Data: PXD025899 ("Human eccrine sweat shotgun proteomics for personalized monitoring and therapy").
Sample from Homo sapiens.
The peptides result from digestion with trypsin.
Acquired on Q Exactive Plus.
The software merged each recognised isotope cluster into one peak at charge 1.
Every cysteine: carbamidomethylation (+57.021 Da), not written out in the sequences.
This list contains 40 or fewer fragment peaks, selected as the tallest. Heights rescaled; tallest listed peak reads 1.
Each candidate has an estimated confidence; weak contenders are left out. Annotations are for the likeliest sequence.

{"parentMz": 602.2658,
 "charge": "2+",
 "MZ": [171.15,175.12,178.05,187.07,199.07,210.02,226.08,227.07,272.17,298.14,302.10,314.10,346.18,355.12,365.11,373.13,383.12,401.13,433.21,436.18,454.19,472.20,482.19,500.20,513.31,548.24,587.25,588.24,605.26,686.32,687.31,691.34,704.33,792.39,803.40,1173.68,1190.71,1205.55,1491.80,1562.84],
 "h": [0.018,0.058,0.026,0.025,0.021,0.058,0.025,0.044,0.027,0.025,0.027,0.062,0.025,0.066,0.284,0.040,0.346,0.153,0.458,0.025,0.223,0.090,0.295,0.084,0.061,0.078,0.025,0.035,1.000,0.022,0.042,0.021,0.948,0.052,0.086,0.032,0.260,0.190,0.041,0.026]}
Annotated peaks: 175.12 (y1), 199.07 (a2), 227.07 (b2), 314.10 (b3), 346.18 (y3), 373.13 (a4), 383.12 (b4-H2O), 401.13 (b4), 433.21 (y4), 472.20 (a5), 482.19 (b5-H2O), 500.20 (b5), 548.24 (y5), 587.25 (y6-H2O), 588.24 (y6-NH3), 605.26 (y6), 686.32 (y7-H2O), 687.31 (y7-NH3), 704.33 (y7), 803.40 (y8)
Candidate: [Gln->pyro-Glu]-QDSSVVGDSGNR, very high, 99%
Mass error: +0.6 ppm; Explained intensity: 72%; Protein: Filaggrin (FLG, P20930); Organism: Homo sapiens; Precursor neutral mass: 1202.517 Da; Order not shown by the fragments: Q1-D2, G10-N11